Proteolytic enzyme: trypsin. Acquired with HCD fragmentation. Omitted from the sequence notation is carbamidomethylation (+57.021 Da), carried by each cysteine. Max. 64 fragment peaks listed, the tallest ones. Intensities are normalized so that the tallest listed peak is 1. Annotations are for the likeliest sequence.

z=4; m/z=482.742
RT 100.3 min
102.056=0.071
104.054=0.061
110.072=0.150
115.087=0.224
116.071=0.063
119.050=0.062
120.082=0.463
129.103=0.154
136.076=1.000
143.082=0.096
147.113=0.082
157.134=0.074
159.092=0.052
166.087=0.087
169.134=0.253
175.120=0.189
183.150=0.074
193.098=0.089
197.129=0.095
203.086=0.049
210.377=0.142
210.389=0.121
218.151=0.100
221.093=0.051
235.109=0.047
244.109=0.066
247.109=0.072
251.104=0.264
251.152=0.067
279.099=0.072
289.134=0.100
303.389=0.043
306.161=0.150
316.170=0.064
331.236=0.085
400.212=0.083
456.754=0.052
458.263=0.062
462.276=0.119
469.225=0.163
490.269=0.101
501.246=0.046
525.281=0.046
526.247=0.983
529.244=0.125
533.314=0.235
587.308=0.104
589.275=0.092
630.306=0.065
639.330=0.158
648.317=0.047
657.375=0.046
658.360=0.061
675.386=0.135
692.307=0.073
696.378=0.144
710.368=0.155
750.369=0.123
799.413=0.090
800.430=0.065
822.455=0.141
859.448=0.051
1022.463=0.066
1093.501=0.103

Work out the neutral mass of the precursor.
The neutral mass is 1926.939 Da, from (m/z − 1.00728) × 4.

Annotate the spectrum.
y1 +R	175.120
y2 +M	306.161
y3 +Y	469.225
y4 +G	526.247
y5 +I	639.330
y6 +A	710.368
b2 +DY	279.099
b4 +LH	529.244
b5 +Y	692.307
b8 +SKD	1022.463
y2-17	289.134
a2	251.104
a4	501.246
int PV-28	169.134
int GY-28	193.098
int PV	197.129
int GY	221.093
int LH	251.152
M immonium	104.054
H immonium	110.072
Y immonium	136.076

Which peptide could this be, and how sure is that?
DYLHYSKDPVAIGYMR
Assignment confidence: near certain, 99%

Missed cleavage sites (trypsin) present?
Missed cleavages: 1; C-terminal to K7.

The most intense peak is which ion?
m/z 136.076 is identified as Y immonium, representing the immonium ion of tyrosine.

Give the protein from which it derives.
D-2-hydroxyglutarate dehydrogenase, mitochondrial (CG3835, A0A0F6QCQ6), residues 499 to 514 (not unique: other genes encoding it, 1).

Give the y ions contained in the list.
y1, y2, y3, y4, y5 and y6.